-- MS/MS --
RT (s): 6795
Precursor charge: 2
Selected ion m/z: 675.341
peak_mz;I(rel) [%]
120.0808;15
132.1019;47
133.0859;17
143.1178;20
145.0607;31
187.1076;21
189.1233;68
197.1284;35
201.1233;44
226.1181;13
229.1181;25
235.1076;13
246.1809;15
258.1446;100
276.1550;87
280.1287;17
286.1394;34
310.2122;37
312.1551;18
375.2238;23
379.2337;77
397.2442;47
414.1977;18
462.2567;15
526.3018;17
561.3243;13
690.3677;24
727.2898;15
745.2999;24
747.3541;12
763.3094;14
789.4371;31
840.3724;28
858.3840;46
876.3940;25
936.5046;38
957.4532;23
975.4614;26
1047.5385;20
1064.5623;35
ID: EVTSDSGSIVVSGL - confident, 99%
PTMs: none
Monoisotopic mass: 1348.6722 Da
Matched intensity: 51%
Bonds covered: 7 of 13
Protein match: Fibronectin (FN1, P02751)
Protein's organism: Homo sapiens
Termini: one end was not made by the enzyme
Identified fragments:
- 132.1019: y1
- 145.0607: internal SG
- 187.1076: internal VS
- 189.1233: y2
- 201.1233: a2
- 229.1181: b2
- 258.1446: y3-H2O
- 276.1550: y3
- 312.1551: b3-H2O
- 375.2238: y4
- 745.2999: b8-H2O
- 763.3094: b8
- 858.3840: b9-H2O
- 876.3940: b9
- 957.4532: b10-H2O
- 975.4614: b10

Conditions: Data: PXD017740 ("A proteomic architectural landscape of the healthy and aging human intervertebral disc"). This sample is of Homo sapiens origin. Recorded for this sample: material: intervertebral disc; extract: 4M guanidine hydrochloride extract, tryptic peptides; fraction: high pH reversed-phase fraction 2. Protease used: trypsin. Precursors were fragmented using HCD; instrument: Orbitrap Fusion Lumos.